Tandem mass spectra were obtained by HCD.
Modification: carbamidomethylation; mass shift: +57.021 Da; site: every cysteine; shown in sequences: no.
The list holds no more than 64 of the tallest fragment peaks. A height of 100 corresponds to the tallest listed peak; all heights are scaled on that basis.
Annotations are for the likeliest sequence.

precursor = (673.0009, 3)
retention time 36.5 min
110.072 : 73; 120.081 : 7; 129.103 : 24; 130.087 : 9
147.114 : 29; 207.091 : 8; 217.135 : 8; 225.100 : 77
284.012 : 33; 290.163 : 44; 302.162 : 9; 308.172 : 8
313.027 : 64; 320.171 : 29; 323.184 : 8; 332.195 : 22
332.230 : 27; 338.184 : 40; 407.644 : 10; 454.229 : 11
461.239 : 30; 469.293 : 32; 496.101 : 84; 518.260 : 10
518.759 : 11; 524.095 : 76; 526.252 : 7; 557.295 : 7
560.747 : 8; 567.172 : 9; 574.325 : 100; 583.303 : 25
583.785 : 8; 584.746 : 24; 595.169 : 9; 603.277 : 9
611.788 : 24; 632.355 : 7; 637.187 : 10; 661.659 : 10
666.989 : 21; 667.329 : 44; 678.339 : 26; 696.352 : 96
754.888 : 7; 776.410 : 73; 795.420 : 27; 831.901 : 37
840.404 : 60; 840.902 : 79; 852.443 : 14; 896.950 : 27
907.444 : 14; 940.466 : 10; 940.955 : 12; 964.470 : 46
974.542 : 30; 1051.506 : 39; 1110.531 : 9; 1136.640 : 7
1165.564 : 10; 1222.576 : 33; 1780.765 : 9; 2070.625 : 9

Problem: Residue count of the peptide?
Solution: 20 residues in total.

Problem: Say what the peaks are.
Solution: 147.114 [y1 +K]; 332.230 [y3 +GK]; 469.293 [y4 +H]; 632.355 [y5 +Y]; 776.410 [y7 +GS]; 907.444 [y8 +M]; 454.229 [y8 2+]; 964.470 [y9 +G]; 1051.506 [y10 +S]; 526.252 [y10 2+]; 1222.576 [y12 +GN]; 611.788 [y12 2+]; 840.404 [y17 2+]; 896.950 [y18 2+ +L]; 940.466 [y19 2+ +S]; 225.100 [b2 +HS]; 338.184 [b3 +L]; 320.171 [b6 2+ +PFG]; 696.352 [b7 +G]; 795.420 [b8 +V]; 852.443 [b9 +G]; 1110.531 [b12 +NSG]; 129.103 [y1-H2O]; 130.087 [y1-NH3]; 308.172 [y5-NH3 2+]; 603.277 [y12-NH3 2+]; 831.901 [y17-NH3 2+]; 207.091 [b2-H2O]; 678.339 [b7-H2O]; 518.260 [b11-H2O 2+]; 666.989 [p-H2O 3+]; 667.329 [p-NH3 3+]; 323.184 [int(HGK)]; 110.072 [immonium H]; 120.081 [immonium F]; 518.759 [b11-H2O 2+ 13C]; 840.902 [y17 2+ 13C]

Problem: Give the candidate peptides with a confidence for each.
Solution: HSLPFGGVGNSGMGSYHGKK, probability 99%

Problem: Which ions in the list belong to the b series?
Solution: b2, b3, b6, b7, b8, b9 and b12.

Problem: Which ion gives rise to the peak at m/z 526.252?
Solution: m/z 526.252, ion y10 2+, the last 10 residues (SGMGSYHGKK), charge 2+.